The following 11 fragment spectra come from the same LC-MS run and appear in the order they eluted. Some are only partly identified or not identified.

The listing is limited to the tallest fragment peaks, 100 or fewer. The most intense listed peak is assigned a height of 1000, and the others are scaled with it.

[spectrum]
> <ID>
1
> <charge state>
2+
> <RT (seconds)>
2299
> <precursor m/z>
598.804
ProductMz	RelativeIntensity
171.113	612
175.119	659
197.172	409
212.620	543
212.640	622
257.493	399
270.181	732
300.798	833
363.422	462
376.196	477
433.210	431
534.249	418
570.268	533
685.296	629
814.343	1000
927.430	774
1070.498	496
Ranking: {"LGVIEDH[Carbamidomethyl]SNR": "likely"}
Assigned peaks:
  171.11 b2
  175.12 y1
  270.18 b3
  376.20 y3
  570.27 y4
  685.30 y5
  814.34 y6
  927.43 y7

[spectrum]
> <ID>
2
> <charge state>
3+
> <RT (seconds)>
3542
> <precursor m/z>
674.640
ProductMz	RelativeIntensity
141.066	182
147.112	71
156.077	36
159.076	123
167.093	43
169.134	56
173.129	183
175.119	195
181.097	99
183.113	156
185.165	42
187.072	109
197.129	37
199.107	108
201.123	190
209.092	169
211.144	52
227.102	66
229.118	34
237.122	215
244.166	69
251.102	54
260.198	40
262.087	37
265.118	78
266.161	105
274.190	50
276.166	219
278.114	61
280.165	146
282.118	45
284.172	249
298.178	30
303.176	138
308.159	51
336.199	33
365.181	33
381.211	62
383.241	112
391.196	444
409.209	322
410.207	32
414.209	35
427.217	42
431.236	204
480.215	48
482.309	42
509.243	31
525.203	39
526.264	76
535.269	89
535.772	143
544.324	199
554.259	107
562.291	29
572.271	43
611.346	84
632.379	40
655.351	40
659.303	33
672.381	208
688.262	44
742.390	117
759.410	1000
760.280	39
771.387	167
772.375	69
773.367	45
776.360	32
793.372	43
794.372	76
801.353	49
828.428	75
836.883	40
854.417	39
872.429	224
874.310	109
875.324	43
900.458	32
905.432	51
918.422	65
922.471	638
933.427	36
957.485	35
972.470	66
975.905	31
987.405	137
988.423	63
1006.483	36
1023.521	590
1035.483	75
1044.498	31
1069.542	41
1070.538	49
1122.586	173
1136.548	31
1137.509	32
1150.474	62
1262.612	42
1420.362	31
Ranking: {"ADYESH[Carbamidomethyl]NLYTC[Carbamidomethyl]EVVHK": "likely"}
Assigned peaks:
  147.11 y1
  159.08 a2
  187.07 b2
  266.16 y2-H2O
  284.17 y2
  383.24 y3
  482.31 y4
  509.24 y8-H2O++
  611.35 y5
  760.28 b6
  771.39 y6
  772.38 y12++
  836.88 y13++
  854.42 y7-H2O
  872.43 y7
  918.42 y14++
  987.41 b8
  1035.48 y8
  1150.47 b9
  1262.61 y10

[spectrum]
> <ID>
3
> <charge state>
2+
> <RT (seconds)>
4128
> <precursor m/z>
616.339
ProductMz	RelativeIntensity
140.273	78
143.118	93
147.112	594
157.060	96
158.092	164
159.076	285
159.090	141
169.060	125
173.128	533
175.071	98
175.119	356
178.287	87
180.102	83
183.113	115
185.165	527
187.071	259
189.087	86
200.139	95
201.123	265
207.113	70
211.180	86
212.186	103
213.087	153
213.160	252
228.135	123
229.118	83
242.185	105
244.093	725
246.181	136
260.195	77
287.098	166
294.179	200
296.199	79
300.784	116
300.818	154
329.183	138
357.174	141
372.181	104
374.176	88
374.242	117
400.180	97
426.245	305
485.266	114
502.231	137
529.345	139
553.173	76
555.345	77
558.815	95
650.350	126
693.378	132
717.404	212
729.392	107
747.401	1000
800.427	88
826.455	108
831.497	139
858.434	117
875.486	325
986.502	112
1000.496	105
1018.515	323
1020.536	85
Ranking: {"N[Deamidated]AGLKPFEQVK": "near certain"}
PTMs: deamidation on N1 | Protein: Long-chain-fatty-acid--CoA ligase 1 (Acsl1, P18163) | Taxon: Rattus norvegicus
Assigned peaks:
  147.11 y1
  159.08 a2
  169.06 b2-H2O
  187.07 b2
  244.09 b3
  246.18 y2
  329.18 a4
  357.17 b4
  374.24 y3
  485.27 b5
  502.23 internal PFEQ
  558.82 y10++
  650.35 y5
  729.39 b7
  747.40 y6
  858.43 b8
  875.49 y7
  986.50 b9

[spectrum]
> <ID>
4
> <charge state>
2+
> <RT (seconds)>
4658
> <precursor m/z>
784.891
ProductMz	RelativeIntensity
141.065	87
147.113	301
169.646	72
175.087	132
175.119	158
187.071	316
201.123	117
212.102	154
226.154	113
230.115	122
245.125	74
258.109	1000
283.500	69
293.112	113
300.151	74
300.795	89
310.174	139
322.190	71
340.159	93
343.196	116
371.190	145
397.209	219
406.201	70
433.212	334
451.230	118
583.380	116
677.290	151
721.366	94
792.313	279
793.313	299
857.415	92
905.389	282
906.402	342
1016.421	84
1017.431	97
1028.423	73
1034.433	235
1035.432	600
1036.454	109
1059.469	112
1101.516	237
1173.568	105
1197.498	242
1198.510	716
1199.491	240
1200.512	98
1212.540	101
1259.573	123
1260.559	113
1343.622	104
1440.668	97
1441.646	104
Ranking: {"KPNQPYEW[Oxidation]ISYK": "likely"}
Assigned peaks:
  147.11 y1
  226.15 b2
  310.17 y2
  322.19 b3-H2O
  397.21 y3
  451.23 b4-NH3
  857.42 b7
  1059.47 b8
  1101.52 y8
  1212.54 y9-NH3
  1343.62 y10
  1440.67 y11

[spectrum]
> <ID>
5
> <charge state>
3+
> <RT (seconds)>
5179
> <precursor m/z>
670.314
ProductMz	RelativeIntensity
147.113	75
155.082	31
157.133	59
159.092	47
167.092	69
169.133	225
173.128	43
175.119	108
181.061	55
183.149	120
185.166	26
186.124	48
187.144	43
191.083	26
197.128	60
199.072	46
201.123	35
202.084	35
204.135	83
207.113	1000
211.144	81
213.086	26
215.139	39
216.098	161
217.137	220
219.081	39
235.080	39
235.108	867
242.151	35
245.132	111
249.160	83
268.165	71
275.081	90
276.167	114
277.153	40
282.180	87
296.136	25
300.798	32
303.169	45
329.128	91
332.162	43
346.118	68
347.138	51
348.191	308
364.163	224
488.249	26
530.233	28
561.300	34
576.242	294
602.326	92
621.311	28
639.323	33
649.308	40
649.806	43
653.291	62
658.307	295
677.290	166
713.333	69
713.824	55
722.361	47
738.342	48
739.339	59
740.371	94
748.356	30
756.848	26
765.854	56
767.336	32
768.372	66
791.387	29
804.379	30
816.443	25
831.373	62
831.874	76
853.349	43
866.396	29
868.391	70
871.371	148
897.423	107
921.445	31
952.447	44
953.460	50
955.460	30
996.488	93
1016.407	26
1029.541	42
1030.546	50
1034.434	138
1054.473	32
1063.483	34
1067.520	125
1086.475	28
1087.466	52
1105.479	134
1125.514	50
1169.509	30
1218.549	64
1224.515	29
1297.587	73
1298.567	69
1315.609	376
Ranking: {"AYLMSQPLAYH[Carbamidomethyl]TPDC[Carbamidomethyl]GK": "likely"}
Assigned peaks:
  147.11 y1
  183.15 internal PL-CO
  186.12 y2-H2O
  191.08 internal MS-CO
  204.14 y2
  207.11 a2
  211.14 internal PL
  213.09 internal PD
  216.10 internal SQ
  217.14 internal LM-CO
  219.08 internal MS
  235.11 b2
  245.13 internal LM
  249.16 internal YL-CO
  277.15 internal YL
  282.18 internal PLA
  296.14 internal H[Carbamidomethyl]T
  332.16 internal LMS
  347.14 y3-NH3
  348.19 b3
  364.16 y3
  530.23 internal AYH[Carbamidomethyl]T
  576.24 y5
  639.32 internal PLAYH[Carbamidomethyl]
  649.31 y11-H2O++
  649.81 y11-H2O++ M+1
  658.31 y11++
  677.29 y6
  713.33 y12-H2O++
  713.82 y12-NH3++
  740.37 internal PLAYH[Carbamidomethyl]T
  756.85 y13-H2O++
  765.85 y13++
  831.37 y14++
  831.87 y14++ M+1
  871.37 y7
  1034.43 y8
  1087.47 y9-H2O
  1105.48 y9
  1218.55 y10
  1297.59 y11-H2O
  1315.61 y11

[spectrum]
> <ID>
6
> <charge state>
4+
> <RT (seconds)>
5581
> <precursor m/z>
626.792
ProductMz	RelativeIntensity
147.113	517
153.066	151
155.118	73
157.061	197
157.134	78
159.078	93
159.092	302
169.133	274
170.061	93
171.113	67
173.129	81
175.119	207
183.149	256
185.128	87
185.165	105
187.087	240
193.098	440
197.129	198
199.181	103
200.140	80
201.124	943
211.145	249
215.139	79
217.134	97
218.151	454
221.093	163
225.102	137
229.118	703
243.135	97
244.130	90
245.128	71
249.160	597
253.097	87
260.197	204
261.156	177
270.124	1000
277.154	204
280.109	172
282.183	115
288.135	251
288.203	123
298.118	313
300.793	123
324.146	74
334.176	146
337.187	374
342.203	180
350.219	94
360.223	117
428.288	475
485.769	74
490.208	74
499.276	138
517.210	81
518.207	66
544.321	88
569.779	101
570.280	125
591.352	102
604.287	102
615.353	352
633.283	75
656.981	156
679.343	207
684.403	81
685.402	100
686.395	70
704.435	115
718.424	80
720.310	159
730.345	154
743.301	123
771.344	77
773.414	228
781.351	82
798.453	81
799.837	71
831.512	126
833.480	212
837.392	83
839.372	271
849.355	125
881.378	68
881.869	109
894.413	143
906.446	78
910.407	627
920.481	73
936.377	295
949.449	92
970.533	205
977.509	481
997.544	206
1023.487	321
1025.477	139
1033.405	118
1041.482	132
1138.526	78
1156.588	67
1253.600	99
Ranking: {"EWGYASHN[Ammonia-loss]GPEHWHELYPIAK": "likely"}
Assigned peaks:
  147.11 y1
  159.09 imm(W)
  200.14 y2-H2O
  201.12 y2-NH3
  218.15 y2
  282.18 internal PIA
  288.14 a2
  298.12 b2-H2O
  428.29 y4
  485.77 y8++
  518.21 b4-H2O
  591.35 y5
  604.29 y15+++
  656.98 y17+++
  704.44 y6
  730.35 y19+++
  833.48 y7
  837.39 y14++
  949.45 y16++
  970.53 y8

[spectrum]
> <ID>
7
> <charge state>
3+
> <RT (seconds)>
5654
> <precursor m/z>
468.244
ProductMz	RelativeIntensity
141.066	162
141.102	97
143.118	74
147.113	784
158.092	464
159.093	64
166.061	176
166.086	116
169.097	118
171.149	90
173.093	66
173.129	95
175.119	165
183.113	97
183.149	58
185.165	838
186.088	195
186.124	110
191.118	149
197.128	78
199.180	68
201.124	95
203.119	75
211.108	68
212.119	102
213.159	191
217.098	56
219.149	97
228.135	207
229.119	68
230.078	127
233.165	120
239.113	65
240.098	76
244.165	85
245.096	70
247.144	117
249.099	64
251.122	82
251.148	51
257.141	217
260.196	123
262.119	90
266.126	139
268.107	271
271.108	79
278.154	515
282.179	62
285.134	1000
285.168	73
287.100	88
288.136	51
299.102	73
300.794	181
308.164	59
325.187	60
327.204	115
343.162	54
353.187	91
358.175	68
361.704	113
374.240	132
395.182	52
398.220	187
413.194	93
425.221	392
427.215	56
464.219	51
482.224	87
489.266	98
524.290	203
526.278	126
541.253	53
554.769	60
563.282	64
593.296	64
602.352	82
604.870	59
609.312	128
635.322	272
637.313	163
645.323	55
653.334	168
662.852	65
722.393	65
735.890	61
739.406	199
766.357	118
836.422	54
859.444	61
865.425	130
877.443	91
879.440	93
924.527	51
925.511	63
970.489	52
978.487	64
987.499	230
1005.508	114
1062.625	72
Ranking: {"IFHQQ[Ammonia-loss]LEVFMK": "likely"}
Assigned peaks:
  147.11 y1
  233.17 a2
  278.15 y2
  398.22 b3
  413.19 internal FHQ
  425.22 y3
  482.22 internal QQ[Ammonia-loss]LE
  524.29 y4
  526.28 b4
  554.77 b9-NH3++
  563.28 b9++
  609.31 a5
  635.32 y5-H2O
  637.31 b5
  645.32 y10++
  653.33 y5
  859.44 y7-H2O
  877.44 y7
  879.44 b7
  987.50 y8-H2O
  1005.51 y8

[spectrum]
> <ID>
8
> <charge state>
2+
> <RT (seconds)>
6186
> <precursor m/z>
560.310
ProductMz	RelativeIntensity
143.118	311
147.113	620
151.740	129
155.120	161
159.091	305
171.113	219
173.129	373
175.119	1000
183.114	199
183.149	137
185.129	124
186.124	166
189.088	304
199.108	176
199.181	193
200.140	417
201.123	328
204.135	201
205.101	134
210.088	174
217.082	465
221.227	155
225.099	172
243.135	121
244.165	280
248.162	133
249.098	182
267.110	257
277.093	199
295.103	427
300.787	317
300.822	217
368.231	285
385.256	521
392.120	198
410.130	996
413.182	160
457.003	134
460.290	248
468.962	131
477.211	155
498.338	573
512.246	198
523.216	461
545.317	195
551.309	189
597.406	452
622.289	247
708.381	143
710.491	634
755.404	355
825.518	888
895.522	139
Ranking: {"[Formyl]-EHDLVLPIR": "very likely"}
PTMs: formylation on the N-terminus | Protein: Fatty acid synthase (Fasn, P12785) | Taxon: Rattus norvegicus
Assigned peaks:
  175.12 y1
  267.11 a2
  277.09 b2-H2O
  295.10 b2
  368.23 y3-NH3
  385.26 y3
  392.12 b3-H2O
  410.13 b3
  498.34 y4
  523.22 b4
  551.31 precursor-H2O++
  597.41 y5
  622.29 b5
  710.49 y6
  825.52 y7

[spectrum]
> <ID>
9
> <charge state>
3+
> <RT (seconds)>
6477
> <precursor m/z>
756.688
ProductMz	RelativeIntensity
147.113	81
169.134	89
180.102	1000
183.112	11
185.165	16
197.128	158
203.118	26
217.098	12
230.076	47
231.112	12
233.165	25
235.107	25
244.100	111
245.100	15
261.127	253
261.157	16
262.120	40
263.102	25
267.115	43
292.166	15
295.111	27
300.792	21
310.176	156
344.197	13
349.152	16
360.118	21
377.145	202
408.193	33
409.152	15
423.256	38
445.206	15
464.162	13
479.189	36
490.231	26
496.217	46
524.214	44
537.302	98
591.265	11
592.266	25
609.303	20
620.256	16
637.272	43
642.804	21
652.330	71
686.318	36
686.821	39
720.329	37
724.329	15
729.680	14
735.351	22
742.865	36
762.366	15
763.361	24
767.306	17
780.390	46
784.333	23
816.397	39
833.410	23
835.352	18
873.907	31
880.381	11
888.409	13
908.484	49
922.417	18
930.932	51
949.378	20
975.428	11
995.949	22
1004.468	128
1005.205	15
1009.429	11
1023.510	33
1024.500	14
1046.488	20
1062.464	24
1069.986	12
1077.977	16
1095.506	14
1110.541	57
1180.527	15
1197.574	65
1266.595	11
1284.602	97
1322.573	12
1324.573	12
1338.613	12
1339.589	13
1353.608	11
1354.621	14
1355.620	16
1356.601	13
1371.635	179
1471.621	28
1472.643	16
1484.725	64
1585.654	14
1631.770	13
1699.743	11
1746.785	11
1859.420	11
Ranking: {"LM[Oxidation]FNDFLSSSSDKQN[Deamidated]NLYK": "very likely"}
PTMs: oxidation on M2 and deamidation on N15 | Protein: Hydroxymethylglutaryl-CoA synthase, mitochondrial (Hmgcs2, P22791) | Taxon: Rattus norvegicus
Assigned peaks:
  147.11 y1
  197.13 b2-CH4SO
  230.08 internal ND
  233.17 internal FL-CO
  235.11 internal DF-CO
  261.13 b2
  261.16 internal FL
  262.12 internal FN
  263.10 internal DF
  267.12 internal M[Oxidation]F-CO
  292.17 y2-H2O
  295.11 internal M[Oxidation]F
  310.18 y2
  344.20 b3-CH4SO
  377.15 internal FND
  408.19 b3
  409.15 internal M[Oxidation]FN
  423.26 y3
  490.23 internal NDFL
  524.21 internal FNDF
  537.30 y4
  637.27 b5
  642.80 y11++
  652.33 y5
  686.32 y12++
  686.82 y12++ M+1
  720.33 b6-CH4SO
  735.35 precursor-CH4SO+++
  742.87 y13++
  763.36 y6-NH3
  767.31 b6-NH3
  780.39 y6
  784.33 b6
  816.40 y14++
  873.91 y15++
  880.38 b7-NH3
  908.48 y7
  922.42 y16-NH3++
  930.93 y16++
  995.95 y17-NH3++
  1004.47 y17++
  1023.51 y8
  1077.98 y18++
  1110.54 y9
  1197.57 y10
  1266.60 y11-H2O
  1284.60 y11
  1353.61 y12-H2O
  1354.62 y12-NH3
  1355.62 y12-NH3 M+1
  1371.64 y12
  1471.62 b13-NH3
  1484.73 y13
  1631.77 y14

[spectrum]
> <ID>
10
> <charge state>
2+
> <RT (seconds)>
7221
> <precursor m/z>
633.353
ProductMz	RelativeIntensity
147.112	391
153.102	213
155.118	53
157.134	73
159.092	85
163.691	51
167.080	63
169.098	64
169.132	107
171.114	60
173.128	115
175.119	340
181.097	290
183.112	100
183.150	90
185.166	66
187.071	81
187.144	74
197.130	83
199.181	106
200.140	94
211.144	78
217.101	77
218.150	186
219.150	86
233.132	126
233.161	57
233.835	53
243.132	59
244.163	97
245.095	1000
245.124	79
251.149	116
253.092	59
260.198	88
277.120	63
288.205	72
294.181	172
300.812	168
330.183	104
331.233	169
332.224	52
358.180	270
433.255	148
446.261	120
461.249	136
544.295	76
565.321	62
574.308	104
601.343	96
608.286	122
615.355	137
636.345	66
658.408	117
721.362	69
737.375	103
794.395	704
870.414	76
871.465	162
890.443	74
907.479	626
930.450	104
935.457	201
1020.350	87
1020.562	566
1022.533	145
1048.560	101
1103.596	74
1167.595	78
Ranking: {"[Glu->pyro-Glu]-EVLHM[Oxidation]LVDLAK": "likely"}
Assigned peaks:
  147.11 y1
  183.11 a2
  200.14 y2-H2O
  218.15 y2
  331.23 y3
  433.26 a4
  446.26 y4
  461.25 b4
  608.29 b5
  658.41 y6
  721.36 b6
  871.47 b8-CH4SO
  935.46 b8
  1048.56 b9

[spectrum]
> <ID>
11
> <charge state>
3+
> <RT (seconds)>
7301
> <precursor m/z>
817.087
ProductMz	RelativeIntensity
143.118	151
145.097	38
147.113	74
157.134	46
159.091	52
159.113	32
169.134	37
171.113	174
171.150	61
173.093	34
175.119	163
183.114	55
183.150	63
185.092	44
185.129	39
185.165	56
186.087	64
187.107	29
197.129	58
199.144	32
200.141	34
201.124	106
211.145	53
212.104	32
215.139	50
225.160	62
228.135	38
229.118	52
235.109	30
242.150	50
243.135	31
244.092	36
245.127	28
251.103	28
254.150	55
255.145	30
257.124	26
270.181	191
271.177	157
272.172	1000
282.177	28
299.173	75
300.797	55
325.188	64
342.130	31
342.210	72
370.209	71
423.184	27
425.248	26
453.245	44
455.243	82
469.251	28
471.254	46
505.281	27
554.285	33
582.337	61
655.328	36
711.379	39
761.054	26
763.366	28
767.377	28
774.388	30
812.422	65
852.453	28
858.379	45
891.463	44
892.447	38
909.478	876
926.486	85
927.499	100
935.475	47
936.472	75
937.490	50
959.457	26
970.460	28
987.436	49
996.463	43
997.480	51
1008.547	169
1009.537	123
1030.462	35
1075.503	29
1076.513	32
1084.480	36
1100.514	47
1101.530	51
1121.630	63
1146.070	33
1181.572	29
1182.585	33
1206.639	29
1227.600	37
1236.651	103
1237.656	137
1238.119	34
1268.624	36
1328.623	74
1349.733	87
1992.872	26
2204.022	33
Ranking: {"AGGLATTGNEDILDIVPTEIH[Carbamidomethyl]QK": "likely"}
Assigned peaks:
  147.11 y1
  186.09 b3
  228.14 internal GGL
  242.15 internal GLA
  271.18 a4
  299.17 b4
  342.21 a5
  370.21 b5
  453.25 b6-H2O
  455.24 y7++
  469.25 y3
  471.25 b6
  554.29 b7-H2O
  582.34 y4
  711.38 y5
  812.42 y6
  891.46 y7-H2O
  892.45 y7-NH3
  909.48 y7
  987.44 b11
  1008.55 y8
  1100.51 b12
  1121.63 y9
  1236.65 y10
  1237.66 y10 M+1
  1328.62 b14
  1349.73 y11

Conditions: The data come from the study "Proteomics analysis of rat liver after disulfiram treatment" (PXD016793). The origin of the sample is Rattus norvegicus. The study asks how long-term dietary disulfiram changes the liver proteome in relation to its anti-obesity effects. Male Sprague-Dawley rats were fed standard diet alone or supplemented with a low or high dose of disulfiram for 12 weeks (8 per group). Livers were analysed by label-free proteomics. Proteolysis was carried out with trypsin. Note that the data were acquired on Q Exactive with HCD fragmentation.